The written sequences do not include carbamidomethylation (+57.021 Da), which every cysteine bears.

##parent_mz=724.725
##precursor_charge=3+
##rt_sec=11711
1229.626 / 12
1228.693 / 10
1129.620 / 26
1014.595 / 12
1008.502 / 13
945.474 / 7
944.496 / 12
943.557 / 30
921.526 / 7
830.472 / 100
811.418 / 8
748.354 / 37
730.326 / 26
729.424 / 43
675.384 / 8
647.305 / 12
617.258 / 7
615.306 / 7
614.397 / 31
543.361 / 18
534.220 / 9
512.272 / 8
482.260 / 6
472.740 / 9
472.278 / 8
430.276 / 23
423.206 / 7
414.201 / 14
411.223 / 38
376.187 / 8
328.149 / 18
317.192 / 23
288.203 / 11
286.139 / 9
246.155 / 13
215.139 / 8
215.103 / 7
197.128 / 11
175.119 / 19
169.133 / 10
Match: LAM(+15.99)SDLTPVVDAITDALLAAR
Match confidence: secure, 99%
Elemental formula: C94H162N24O32S
Calculated mass: 2171.1508 Da
Intensity explained: 74%
Cleavages seen: 15 of 20
Source protein: 11-beta-hydroxysteroid dehydrogenase type 2 (HSD11B2, P80365)
Location: 313-333
Organism: Homo sapiens
Stretches of unproven order: L1-D5, P8-V9
Labelled peaks: 169.133 = PV-CO internal; 175.119 = y1; 197.128 = PV internal; 215.103 = VD internal; 215.139 = LT internal; 246.155 = y2; 286.139 = VDA internal; 317.192 = y3; 411.223 = PVVD internal; 430.276 = y4; 472.278 = y9 2+; 482.260 = PVVDA internal; 534.220 = b5; 543.361 = y5; 614.397 = y6; 647.305 = b6; 729.424 = y7; 748.354 = b7; 830.472 = y8; 943.557 = y9; 1014.595 = y10; 1129.620 = y11; 1228.693 = y12

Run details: Sample from Homo sapiens. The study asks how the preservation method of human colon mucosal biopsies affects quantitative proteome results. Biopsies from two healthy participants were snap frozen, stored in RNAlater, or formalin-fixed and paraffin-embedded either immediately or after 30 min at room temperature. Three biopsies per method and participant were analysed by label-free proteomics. Sample conditions: material: colon mucosal biopsy (sigmoid colon); clinical group: healthy; treatment: formalin-fixed paraffin-embedded; time: 30 min at room temperature before stabilization; method: label-free nanoLC-MS/MS, Q Exactive Plus, positive HCD. The digest was prepared with trypsin. These are HCD spectra.